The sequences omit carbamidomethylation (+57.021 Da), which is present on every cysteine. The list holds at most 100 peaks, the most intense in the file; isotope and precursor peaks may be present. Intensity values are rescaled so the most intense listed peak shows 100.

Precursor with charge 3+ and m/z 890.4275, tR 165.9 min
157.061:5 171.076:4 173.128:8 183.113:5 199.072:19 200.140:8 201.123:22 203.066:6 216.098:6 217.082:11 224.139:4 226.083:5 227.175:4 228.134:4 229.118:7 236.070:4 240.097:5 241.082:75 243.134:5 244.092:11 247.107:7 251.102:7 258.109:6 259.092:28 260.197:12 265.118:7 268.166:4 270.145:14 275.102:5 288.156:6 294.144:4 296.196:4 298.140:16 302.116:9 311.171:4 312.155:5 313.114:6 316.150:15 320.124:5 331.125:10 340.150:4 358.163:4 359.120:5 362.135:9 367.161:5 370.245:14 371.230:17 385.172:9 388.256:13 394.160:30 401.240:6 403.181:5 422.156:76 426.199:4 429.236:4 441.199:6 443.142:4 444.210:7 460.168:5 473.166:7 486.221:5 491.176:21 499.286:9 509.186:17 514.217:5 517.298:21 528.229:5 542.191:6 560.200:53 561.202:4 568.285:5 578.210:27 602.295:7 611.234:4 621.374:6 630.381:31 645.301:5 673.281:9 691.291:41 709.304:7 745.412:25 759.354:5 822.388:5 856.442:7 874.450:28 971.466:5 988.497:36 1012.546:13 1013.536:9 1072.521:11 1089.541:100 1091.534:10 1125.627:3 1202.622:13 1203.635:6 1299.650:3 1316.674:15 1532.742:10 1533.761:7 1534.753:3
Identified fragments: 260.197: y_2, 388.256: y_3, 517.298: y_4, 630.381: y_5, 745.412: y_6, 874.450: y_7, 988.497: y_8, 1089.541: y_9, 1202.622: y_10, 1316.674: y_11, 1532.742: y_13, 259.092: b_2, 422.156: b_3, 509.186: b_4, 709.304: b_6, 822.388: b_7, 370.245: y_3-H2O, 371.230: y_3-NH3, 499.286: y_4-H2O, 856.442: y_7-H2O, 971.466: y_8-NH3, 1072.521: y_9-NH3, 1299.650: y_11-NH3, 241.082: b_2-H2O, 491.176: b_4-H2O, 578.210: b_5-H2O, 691.291: b_6-H2O, 394.160: a_3, 173.128: int(SL-CO), 183.113: int(SL-H2O), 199.072: int(SE-H2O), 200.140: int(NI-CO), 201.123: int(SL), 203.066: int(SD), 216.098: int(TN), 217.082: int(SE), 226.083: int(EN-H2O), 227.175: int(LL), 228.134: int(NI), 229.118: int(DL), 240.097: int(EQ-H2O), 243.134: int(LE), 244.092: int(EN), 251.102: int(YS), 258.109: int(EQ), 270.145: int(SSL-H2O), 288.156: int(SSL), 298.140: int(LSD-H2O), 313.114: int(SEN-H2O), 316.150: int(LSD), 331.125: int(SEN), 340.150: int(EDL-H2O), 358.163: int(EDL), 359.120: int(NED), 401.240: int(SSLL), 403.181: int(SDLS), 429.236: int(LLSD), 444.210: int(LSEN), 460.168: int(TNED), 486.221: int(DLEQ), 1203.635: y_10 iso1
Putative IDs:
1) [+42.0106]-SEYSSLLSDLSENITNEDLEQLK [99%]
PTMs: acetylation on the N-terminus; Formula: C113H181N27O47; Calculated mass: 2668.2603 Da; Precursor error: +0.1 ppm; Matched intensity: 78%; Backbone bonds with an ion: 16 of 22; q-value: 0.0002; Neutral mass: 2668.261 Da; Order not shown by the fragments: S1-E2, S5-L6, S8-L10, S11-E12, L22-K23

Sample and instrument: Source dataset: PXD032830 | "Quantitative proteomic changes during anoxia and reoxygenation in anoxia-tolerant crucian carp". Experimental condition: organism: Carassius carassius. Digestion of the proteins employed trypsin. The experiment used Q Exactive as its mass spectrometer.